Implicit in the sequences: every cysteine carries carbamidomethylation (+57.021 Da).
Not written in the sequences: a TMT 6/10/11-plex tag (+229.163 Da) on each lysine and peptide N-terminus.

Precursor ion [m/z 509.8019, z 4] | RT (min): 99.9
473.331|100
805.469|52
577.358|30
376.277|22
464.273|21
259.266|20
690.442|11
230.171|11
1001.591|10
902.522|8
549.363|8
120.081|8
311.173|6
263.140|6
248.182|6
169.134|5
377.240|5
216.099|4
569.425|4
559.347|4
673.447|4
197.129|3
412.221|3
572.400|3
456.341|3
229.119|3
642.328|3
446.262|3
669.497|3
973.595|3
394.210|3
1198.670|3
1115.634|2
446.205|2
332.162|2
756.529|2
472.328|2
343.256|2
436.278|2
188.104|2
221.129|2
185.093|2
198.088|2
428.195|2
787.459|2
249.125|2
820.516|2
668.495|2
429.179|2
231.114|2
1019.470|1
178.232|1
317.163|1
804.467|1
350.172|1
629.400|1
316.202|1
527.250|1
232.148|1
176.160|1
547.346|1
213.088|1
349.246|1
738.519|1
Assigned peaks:
| m/z | ion |
|---|---|
| 120.08 | imm F |
| 169.13 | PV-CO internal |
| 185.09 | DP-CO internal |
| 188.10 | NT-CO internal |
| 197.13 | PV internal |
| 198.09 | NT-H2O internal |
| 213.09 | DP internal |
| 216.10 | NT internal |
| 221.13 | TF-CO internal |
| 229.12 | LD internal |
| 230.17 | tag ion |
| 231.11 | TF-H2O internal |
| 249.13 | TF internal |
| 311.17 | PVN internal |
| 332.16 | TFT-H2O internal |
| 349.25 | a1 |
| 350.17 | TFT internal |
| 376.28 | y1 |
| 377.24 | b1 |
| 412.22 | PVNT internal |
| 436.28 | a2 |
| 446.26 | b2-H2O |
| 464.27 | b2 |
| 473.33 | y2 |
| 549.36 | a3 |
| 559.35 | b3-H2O |
| 572.40 | y3 |
| 577.36 | b3 |
| 673.45 | y4 |
| 690.44 | b4 |
| 787.46 | b5-H2O |
| 805.47 | b5 |
| 820.52 | y5 |
| 902.52 | b6 |
| 973.60 | a7 |
| 1001.59 | b7 |
| 1115.63 | b8 |
| 1198.67 | b9-H2O |
Candidate peptides:
#1 FSILDPVNTFTVPK - 0.99
Modified residues: only the fixed ones | Theoretical neutral mass: 2035.1760 Da | Intensity explained: 82% | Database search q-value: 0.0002 | Protein's organism: Bacillus subtilis | Stretches of unproven order: none

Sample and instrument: Sampled organism(s): Bacillus subtilis PY79. Experimental condition: strain: PY79; material: mature spores; extract: high pH reversed-phase peptide fraction; fraction: 8. The digestion used trypsin. The mass spectrometer was Orbitrap Fusion.